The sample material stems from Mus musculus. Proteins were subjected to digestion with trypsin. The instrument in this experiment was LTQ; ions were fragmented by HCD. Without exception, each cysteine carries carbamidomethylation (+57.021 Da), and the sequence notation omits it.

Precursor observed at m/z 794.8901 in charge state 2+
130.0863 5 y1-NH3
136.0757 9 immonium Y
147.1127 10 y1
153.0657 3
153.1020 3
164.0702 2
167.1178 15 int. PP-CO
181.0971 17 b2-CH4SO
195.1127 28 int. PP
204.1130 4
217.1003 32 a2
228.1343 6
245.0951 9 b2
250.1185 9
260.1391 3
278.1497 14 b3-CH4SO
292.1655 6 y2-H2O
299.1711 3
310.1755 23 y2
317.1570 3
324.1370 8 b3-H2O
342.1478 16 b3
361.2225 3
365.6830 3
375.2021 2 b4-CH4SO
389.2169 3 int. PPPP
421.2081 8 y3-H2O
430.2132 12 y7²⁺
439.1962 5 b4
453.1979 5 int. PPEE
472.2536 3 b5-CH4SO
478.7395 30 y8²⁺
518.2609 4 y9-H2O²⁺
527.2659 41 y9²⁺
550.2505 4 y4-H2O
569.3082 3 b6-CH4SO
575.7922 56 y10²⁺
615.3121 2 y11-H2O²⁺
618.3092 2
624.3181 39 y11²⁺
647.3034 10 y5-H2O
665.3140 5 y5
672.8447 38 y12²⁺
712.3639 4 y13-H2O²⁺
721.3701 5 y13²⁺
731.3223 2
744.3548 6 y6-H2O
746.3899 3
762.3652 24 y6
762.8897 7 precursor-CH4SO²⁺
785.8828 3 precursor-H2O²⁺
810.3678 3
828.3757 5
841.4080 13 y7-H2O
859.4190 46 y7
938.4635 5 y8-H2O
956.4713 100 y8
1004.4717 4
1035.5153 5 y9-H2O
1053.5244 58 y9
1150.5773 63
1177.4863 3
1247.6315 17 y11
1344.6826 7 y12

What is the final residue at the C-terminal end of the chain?
K (lysine).

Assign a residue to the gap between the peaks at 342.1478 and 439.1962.
Between the peaks lies a gap of 97.0484, matching proline (P), for which the residue mass is 97.0528.

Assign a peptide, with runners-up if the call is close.
M[+15.9949]PPPPPPPPPEEYK (0.99)

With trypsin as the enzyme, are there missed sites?
No site was missed.